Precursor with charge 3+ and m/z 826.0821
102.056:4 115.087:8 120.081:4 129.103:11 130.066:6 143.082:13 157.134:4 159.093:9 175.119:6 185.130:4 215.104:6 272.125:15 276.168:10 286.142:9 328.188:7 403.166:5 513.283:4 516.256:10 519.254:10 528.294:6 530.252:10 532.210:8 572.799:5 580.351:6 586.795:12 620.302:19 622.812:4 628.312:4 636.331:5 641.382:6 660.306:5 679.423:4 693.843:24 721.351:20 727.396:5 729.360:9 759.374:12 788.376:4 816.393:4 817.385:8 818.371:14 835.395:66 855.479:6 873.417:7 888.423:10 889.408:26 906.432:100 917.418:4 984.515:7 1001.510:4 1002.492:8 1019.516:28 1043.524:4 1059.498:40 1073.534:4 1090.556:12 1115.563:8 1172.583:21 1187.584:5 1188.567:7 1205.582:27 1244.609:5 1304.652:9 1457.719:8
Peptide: AAEMEKVGGWIVDAIANTTNETR
P(correct): 99%
Chemical formula: C105H170N30O37S
Calculated mass: 2475.2064 Da
Error: +7.3 ppm
Backbone bonds with an ion: 20 of 22
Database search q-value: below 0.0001
Taxon: Nitratidesulfovibrio vulgaris
Neutral mass: 2475.224 Da
Ions assigned: 175.119 is y1, 276.168 is y2, 519.254 is y4, 620.302 is y5, 721.351 is y6, 835.395 is y7, 906.432 is y8, 1019.516 is y9, 1090.556 is y10, 1205.582 is y11, 1304.652 is y12, 143.082 is b2, 272.125 is b3, 403.166 is b4, 532.210 is b5, 660.306 is b6, 759.374 is b7, 816.393 is b8, 873.417 is b9, 1059.498 is b10, 530.252 is b10^2, 1172.583 is b11, 586.795 is b11^2, 636.331 is b12^2, 693.843 is b13^2, 1457.719 is b14, 729.360 is b14^2, 817.385 is y7-H2O, 818.371 is y7-NH3, 888.423 is y8-H2O, 889.408 is y8-NH3, 1001.510 is y9-H2O, 1002.492 is y9-NH3, 1073.534 is y10-NH3, 115.087 is a2, 157.134 is internal AI-CO, 185.130 is internal AI, 215.104 is internal VD, 286.142 is internal VDA, 328.188 is internal IVD, 102.056 is imm E, 159.093 is imm W

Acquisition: The study covers Nitratidesulfovibrio vulgaris str. Hildenborough and Methanococcus maripaludis S2. Experimental condition: material: whole cells; medium: CCMA medium, anaerobic, 37 °C; time: stationary phase. The digesting enzyme was trypsin. Fragment spectra were generated by HCD and measured on Orbitrap Exploris 480.